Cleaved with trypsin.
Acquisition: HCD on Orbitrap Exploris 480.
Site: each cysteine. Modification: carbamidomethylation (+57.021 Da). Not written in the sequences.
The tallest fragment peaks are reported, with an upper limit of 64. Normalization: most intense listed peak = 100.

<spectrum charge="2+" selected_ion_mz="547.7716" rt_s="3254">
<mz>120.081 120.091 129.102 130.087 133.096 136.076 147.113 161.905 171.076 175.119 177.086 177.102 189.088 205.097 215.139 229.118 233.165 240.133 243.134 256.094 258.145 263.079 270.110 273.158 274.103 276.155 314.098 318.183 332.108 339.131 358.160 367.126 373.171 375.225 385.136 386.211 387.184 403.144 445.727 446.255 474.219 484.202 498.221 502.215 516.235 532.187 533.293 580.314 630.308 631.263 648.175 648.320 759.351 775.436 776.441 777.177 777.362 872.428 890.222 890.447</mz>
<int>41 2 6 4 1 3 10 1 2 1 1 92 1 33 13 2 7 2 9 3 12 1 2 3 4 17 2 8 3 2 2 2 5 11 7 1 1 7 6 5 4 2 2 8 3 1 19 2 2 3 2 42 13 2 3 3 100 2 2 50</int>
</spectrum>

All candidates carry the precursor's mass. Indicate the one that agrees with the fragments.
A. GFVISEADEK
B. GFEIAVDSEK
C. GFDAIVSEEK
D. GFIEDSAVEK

D, namely GFIEDSAVEK. Matched b and y ion counts: 5 for A, 6 for B, 5 for C and 10 for D.

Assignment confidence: 0.99
Ions assigned: 120.081 imm(F), 129.102 y(1)-H2O+, 130.087 y(1)-NH3+, 147.113 y(1)+, 177.102 a(2)+, 205.097 b(2)+, 215.139 int IE-CO, 229.118 int VE, 243.134 int IE, 256.094 int DSA-H2O, 258.145 y(2)-H2O+, 274.103 int DSA, 276.155 y(2)+, 314.098 int EDS-H2O, 318.183 b(3)+, 332.108 int EDS, 358.160 int IED, 373.171 int DSAV, 375.225 y(3)+, 387.184 int SAVE, 403.144 int EDSA, 445.727 y(8)++, 533.293 y(5)+, 630.308 y(6)-H2O+, 648.320 y(6)+, 759.351 y(7)-H2O+, 777.362 y(7)+, 872.428 y(8)-H2O+, 890.447 y(8)+